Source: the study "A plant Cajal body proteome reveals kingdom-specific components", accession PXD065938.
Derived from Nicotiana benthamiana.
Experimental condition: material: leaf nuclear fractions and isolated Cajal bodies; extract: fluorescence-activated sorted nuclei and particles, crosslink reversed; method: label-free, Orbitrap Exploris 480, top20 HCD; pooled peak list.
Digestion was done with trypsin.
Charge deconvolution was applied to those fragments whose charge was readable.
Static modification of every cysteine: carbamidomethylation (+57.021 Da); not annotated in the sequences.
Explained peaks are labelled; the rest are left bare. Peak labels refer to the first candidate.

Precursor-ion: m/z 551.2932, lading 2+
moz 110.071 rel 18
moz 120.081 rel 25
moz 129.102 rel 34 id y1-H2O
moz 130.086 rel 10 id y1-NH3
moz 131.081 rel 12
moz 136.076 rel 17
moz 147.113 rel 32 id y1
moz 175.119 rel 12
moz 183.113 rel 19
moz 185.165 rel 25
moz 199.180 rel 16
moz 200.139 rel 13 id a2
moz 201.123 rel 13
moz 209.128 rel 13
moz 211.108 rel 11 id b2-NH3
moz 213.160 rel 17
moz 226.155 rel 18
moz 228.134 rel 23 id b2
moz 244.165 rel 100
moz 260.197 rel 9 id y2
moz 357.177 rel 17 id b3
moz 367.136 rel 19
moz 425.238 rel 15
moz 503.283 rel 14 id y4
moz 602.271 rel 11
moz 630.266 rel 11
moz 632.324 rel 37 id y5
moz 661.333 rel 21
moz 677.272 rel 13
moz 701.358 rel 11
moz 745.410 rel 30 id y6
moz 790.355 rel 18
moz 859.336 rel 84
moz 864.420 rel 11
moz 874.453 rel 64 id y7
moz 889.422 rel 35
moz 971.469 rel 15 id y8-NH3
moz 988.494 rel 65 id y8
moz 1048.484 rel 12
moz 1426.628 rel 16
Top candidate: INELENELK
Match confidence: 99%
Mods: none
Chemical formula: C47H80N12O18
Precursor mass error: +0.4 ppm
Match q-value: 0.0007
Neutral mass: 1100.572 Da
Order not shown by the fragments: N6-E7